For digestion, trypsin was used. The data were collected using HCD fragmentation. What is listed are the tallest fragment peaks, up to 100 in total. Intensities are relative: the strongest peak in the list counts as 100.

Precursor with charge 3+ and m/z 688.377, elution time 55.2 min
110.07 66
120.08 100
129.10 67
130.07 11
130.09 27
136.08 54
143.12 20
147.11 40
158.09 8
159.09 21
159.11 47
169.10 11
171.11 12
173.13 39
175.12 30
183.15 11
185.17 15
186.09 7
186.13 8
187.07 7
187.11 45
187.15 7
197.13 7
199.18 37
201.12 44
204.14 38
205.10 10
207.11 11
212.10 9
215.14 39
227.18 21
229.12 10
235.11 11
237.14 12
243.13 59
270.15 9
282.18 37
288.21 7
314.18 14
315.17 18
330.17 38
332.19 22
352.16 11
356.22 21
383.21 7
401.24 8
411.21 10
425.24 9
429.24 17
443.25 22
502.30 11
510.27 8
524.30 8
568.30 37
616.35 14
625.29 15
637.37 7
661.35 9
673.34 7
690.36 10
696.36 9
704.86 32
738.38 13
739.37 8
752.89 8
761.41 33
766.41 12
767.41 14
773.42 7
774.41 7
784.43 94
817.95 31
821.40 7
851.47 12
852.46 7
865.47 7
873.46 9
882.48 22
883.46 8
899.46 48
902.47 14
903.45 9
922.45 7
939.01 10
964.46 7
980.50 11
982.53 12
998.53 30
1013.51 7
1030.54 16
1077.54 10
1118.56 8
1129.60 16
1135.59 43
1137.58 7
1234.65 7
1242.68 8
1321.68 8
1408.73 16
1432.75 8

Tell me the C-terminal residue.
K, lysine.

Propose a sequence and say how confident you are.
VSLQ(deam)LISVVHADPGNSLQGK
Est. probability: 0.99
Other possibilities: none found

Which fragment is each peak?
m/z 147.11: y1 +K
m/z 204.14: y2 +G
m/z 332.19: y3 +Q
m/z 1321.68: y13
m/z 661.35: y13++
m/z 1408.73: y14 +S
m/z 704.86: y14++
m/z 761.41: y15++ +I
m/z 817.95: y16++ +L
m/z 882.48: y17++ +Q(deam)
m/z 939.01: y18++ +L
m/z 982.53: y19++ +S
m/z 187.11: b2 +VS
m/z 429.24: b4 +LQ(deam)
m/z 766.41: b15++
m/z 129.10: y1-H2O
m/z 130.09: y1-NH3
m/z 186.13: y2-H2O
m/z 315.17: y3-NH3
m/z 696.36: y14-NH3++
m/z 752.89: y15-NH3++
m/z 873.46: y17-H2O++
m/z 169.10: b2-H2O
m/z 282.18: b3-H2O
m/z 159.11: a2
m/z 401.24: a4
m/z 330.17: int(SLQ(deam))
m/z 356.22: int(LQ(deam)L)
m/z 443.25: int(SLQ(deam)L)
m/z 110.07: Imm-H

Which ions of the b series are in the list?
b2, b4 and b15.